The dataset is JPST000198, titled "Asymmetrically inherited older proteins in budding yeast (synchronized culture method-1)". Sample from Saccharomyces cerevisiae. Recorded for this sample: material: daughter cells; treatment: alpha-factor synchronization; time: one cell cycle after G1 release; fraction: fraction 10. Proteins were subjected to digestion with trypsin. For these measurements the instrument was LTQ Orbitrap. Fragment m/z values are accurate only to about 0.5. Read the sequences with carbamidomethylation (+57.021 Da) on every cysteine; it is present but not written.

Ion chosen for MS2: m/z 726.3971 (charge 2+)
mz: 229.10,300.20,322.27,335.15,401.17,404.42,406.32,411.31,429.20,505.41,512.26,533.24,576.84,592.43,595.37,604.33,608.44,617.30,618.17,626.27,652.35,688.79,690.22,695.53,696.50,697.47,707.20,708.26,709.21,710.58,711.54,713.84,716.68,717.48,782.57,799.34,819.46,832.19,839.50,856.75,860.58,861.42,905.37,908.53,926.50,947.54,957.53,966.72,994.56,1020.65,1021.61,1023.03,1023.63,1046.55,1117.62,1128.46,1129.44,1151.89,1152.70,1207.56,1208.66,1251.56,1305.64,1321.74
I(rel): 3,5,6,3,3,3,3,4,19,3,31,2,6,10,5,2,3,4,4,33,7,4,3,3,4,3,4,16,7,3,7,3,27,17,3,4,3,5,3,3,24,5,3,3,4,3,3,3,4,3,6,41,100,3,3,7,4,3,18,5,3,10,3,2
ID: SIVEPSGALSVAGMK[Label:13C(6)] 99%
Modifications: a heavy SILAC label on K15
Formula: C56[13C]6H108N16O21S
Mass error: -0.0 ppm
Share of listed intensity explained: 47%
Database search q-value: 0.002
Neutral mass: 1450.780 Da
Order not fixed by the main ion series: S1-I2, L9-K15
Interpreted peaks: 711.54 [y7], 782.57 [y8], 839.50 [y9], 926.50 [y10], 1023.63 [y11], 512.26 [y11 2+], 1152.70 [y12], 576.84 [y12 2+], 1251.56 [y13], 626.27 [y13 2+], 300.20 [b3], 429.20 [b4], 908.53 [y10-H2O], 595.37 [b6-H2O], 652.35 [b7-H2O]